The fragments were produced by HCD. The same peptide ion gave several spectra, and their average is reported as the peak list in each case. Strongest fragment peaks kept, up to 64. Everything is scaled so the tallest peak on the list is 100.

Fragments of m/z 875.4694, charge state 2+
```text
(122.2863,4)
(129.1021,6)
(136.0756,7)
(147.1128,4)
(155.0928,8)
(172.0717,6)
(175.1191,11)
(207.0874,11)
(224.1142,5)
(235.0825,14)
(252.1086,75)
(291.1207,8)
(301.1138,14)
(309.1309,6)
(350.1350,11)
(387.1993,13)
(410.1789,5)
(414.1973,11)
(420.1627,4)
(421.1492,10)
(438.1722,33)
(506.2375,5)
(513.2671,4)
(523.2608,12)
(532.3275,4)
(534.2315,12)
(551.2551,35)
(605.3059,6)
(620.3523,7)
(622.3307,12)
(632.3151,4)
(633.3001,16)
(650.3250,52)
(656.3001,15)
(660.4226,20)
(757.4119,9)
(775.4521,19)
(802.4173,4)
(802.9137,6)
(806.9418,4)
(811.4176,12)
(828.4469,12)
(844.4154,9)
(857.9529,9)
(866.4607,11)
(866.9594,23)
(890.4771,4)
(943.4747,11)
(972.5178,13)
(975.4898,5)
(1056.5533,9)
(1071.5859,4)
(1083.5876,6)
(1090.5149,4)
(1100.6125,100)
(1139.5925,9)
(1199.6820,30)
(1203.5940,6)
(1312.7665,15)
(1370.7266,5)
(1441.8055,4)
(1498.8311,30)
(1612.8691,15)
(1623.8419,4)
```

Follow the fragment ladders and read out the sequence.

The precursor's neutral mass is 1748.924 Da, given m/z 875.4694 and charge 2+.

The y-ion series, read from the C-terminus, with a start of 19.018 (water plus a proton):
y1 147.1128: +128.0950 = K
y 660.4226: +513.3098 = residues left unassigned
y 775.4521: +115.0295 = D
y 890.4771: +115.0250 = D
y 1100.6125: +210.1354 = maybe L/I + P; order not shown
y 1199.6820: +99.0695 = V
y 1312.7665: +113.0845 = L/I
y 1441.8055: +129.0390 = E
y 1498.8311: +57.0256 = G
y 1612.8691: +114.0380 = N
Gap between the last y ion and the whole peptide (MH+): 137.06 = H

b series, N-terminal residue first, counted from a proton (1.007):
b2 252.1086: +251.1013 = maybe H + N; order not shown
b3 309.1309: +57.0223 = G
b4 438.1722: +129.0413 = E
b5 551.2551: +113.0829 = L/I
b6 650.3250: +99.0699 = V
b 975.4898: +325.1648 = residues left unassigned
b 1090.5149: +115.0251 = D
b 1203.5940: +113.0791 = L/I

Joining the ladders at b 1203.5940 and y 147.1128: 400.23 = residues left unassigned

These steps get as far as HNGELV[210.1354]DDL[400.23]K, leaving the gaps open. L is written for L/I.

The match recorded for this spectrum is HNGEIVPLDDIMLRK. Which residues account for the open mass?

- PL: calculated 210.137, observed 210.1354
- MLR: calculated 400.226, observed 400.23
Total: 1748.924 Da calculated, 1748.924 Da from the precursor.

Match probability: 99%
Peak identities: y1 147.11; y5 660.42; y6 775.45; y7 890.48; y9 1100.61; y10 1199.68; y11 1312.77; y12 1441.81; y13 1498.83; y14 1612.87; y14^2 806.94; b2 252.11; b3 309.13; b4 438.17; b5 551.26; b6 650.33; b9 975.49; b10 1090.51; b11 1203.59; b14^2 802.42; y1-H2O 129.10; y9-NH3 1083.59; b2-NH3 235.08; b3-H2O 291.12; b4-H2O 420.16; b4-NH3 421.15; b5-NH3 534.23; b6-H2O 632.32; b6-NH3 633.30; a2 224.11; a4 410.18; a5 523.26; a6 622.33; precursor-H2O^2 866.46; precursor-NH3^2 866.96; NG internal 172.07; NGE internal 301.11; NGEI internal 414.20; b14^2+i 802.91